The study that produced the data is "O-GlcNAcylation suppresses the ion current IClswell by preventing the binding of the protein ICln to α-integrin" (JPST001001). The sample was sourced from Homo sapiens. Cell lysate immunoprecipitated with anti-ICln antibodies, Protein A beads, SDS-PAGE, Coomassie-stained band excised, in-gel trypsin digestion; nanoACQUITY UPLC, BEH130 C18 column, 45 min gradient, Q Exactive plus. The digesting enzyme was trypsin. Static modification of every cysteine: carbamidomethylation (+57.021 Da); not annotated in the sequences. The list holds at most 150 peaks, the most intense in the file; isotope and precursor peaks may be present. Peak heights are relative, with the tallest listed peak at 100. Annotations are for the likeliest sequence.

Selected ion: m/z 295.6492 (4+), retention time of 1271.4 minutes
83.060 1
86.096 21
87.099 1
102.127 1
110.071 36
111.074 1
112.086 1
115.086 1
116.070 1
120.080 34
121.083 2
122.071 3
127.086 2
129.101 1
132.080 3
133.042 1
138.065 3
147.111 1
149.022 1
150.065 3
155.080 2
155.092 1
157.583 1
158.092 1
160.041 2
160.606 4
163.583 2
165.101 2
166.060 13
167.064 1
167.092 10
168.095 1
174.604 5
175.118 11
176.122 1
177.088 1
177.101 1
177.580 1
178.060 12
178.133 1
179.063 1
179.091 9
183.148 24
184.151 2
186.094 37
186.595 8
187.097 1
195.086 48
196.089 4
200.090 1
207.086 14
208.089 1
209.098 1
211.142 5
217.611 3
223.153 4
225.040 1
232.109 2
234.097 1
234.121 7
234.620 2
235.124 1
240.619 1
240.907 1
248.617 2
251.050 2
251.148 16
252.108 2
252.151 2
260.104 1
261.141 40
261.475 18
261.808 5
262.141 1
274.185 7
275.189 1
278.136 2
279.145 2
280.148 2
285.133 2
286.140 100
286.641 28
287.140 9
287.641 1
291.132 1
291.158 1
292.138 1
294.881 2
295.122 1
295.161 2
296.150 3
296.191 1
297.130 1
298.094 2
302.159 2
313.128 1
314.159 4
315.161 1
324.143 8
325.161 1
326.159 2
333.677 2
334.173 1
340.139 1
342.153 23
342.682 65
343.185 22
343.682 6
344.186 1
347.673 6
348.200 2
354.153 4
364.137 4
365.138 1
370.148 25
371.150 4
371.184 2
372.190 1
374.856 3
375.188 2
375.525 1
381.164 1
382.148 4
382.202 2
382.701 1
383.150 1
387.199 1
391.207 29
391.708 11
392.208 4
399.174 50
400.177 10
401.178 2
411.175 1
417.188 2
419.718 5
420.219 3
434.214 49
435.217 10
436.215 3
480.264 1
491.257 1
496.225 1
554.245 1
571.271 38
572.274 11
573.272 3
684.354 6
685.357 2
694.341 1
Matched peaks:
175.118 → y1 +R
274.185 → y2 +V
434.214 → y3 +C
217.611 → y3++
571.271 → y4 +H
286.140 → y4++
684.354 → y5 +I
342.682 → y5++
391.207 → y6++ +P
261.141 → y6+++
419.718 → y7++ +G
280.148 → y7+++
374.856 → y9+++ +HF
195.086 → b2 +GH
342.153 → b3 +F
399.174 → b4 +G
200.090 → b4++
496.225 → b5 +P
248.617 → b5++
158.092 → y1-NH3
417.188 → y3-NH3
209.098 → y3-NH3++
554.245 → y4-NH3
324.143 → b3-H2O
381.164 → b4-H2O
167.092 → a2
314.159 → a3
127.086 → internal GP-CO
155.080 → internal GP
183.148 → internal PI-CO
211.142 → internal PI
223.153 → internal IH-CO
232.109 → internal CV-CO
251.148 → internal IH
260.104 → internal CV
285.133 → internal HF
298.094 → internal HC
348.200 → internal PIH
411.175 → internal IHC
86.096 → immonium L/I
110.071 → immonium H
112.086 → immonium R-NH3
120.080 → immonium F
133.042 → immonium C(cam)
87.099 → immonium L/I isotope
111.074 → immonium H isotope
121.083 → immonium F isotope
168.095 → a2 isotope
176.122 → y1 isotope
184.151 → internal PI-CO isotope
196.089 → b2 isotope
252.151 → internal IH isotope
261.475 → y6+++ isotope
261.808 → y6+++ 2nd isotope
262.141 → y6+++ 3rd isotope
275.189 → y2 isotope
286.641 → y4++ isotope
287.140 → y4++ 2nd isotope
287.641 → y4++ 3rd isotope
315.161 → a3 isotope
343.185 → y5++ isotope
375.188 → y9+++ isotope
375.525 → y9+++ 2nd isotope
391.708 → y6++ isotope
392.208 → y6++ 2nd isotope
400.177 → b4 isotope
401.178 → b4 2nd isotope
420.219 → y7++ isotope
435.217 → y3 isotope
572.274 → y4 isotope
573.272 → y4 2nd isotope
685.357 → y5 isotope
First choice: GHFGPIHCVR
P(correct): 0.99
Modified residues: only the fixed ones | Elemental formula: C52H78N18O12S | Theoretical neutral mass: 1178.5767 Da | Precursor mass error: -7.6 ppm | Matched intensity: 77% | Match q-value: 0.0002